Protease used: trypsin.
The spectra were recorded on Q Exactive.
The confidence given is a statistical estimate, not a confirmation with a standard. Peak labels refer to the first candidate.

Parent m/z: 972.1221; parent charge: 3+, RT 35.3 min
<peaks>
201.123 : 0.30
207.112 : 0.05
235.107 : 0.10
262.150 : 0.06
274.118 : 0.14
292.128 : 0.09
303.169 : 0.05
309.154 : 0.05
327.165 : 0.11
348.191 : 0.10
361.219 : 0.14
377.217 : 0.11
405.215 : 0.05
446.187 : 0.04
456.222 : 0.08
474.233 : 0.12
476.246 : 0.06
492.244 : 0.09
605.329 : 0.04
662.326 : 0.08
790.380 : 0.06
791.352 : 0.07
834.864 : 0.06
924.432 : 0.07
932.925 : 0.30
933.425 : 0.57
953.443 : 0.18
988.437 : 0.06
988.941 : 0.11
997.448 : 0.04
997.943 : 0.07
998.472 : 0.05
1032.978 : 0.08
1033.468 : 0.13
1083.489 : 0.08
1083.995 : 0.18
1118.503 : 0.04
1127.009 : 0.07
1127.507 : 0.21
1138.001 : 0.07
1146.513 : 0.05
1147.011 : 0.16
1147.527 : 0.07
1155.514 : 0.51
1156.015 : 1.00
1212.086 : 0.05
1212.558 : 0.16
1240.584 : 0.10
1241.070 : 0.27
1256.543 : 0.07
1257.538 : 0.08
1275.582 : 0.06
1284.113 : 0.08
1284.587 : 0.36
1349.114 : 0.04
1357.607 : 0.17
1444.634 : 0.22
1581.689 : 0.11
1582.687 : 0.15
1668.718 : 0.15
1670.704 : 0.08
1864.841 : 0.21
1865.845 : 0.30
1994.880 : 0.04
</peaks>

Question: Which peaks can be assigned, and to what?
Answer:
262.15 → y2 +SR
361.22 → y3 +V
476.25 → y4 +D
662.33 → y5 +W
790.38 → y6 +Q
953.44 → y7 +Y
1155.51 → y9 +SD
1256.54 → y10 +T
1357.61 → y11 +T
1444.63 → y12 +S
1581.69 → y13 +H
791.35 → y13^2+
1668.72 → y14 +S
834.86 → y14^2+
1864.84 → y16 +PV
932.93 → y16^2+
997.45 → y17^2+ +E
1032.98 → y18^2+ +A
1083.49 → y19^2+ +T
201.12 → b2 +SI
348.19 → b3 +F
492.24 → b5 +SG
605.33 → b6 +I
1127.01 → b22^2+
988.44 → y17-H2O^2+
988.94 → y17-NH3^2+
1146.51 → y21-H2O^2+
1147.01 → y21-NH3^2+
1275.58 → y24-NH3^2+
1349.11 → y25-NH3^2+
474.23 → b5-H2O
1118.50 → b22-NH3^2+
207.11 → FS-CO internal
235.11 → FS internal
292.13 → YQ internal
405.22 → IFSG internal
933.43 → y16^2+ isotope
997.94 → y17^2+ isotope
1084.00 → y19^2+ isotope
1257.54 → y10 isotope
1582.69 → y13 isotope
1865.85 → y16 isotope

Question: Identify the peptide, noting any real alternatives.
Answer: SIFSGIGSTAEPVSHSTTSDYQWDVSR, probability 0.99

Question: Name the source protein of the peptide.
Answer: Metadherin (A0A8C0PCV7), residues 362 to 388.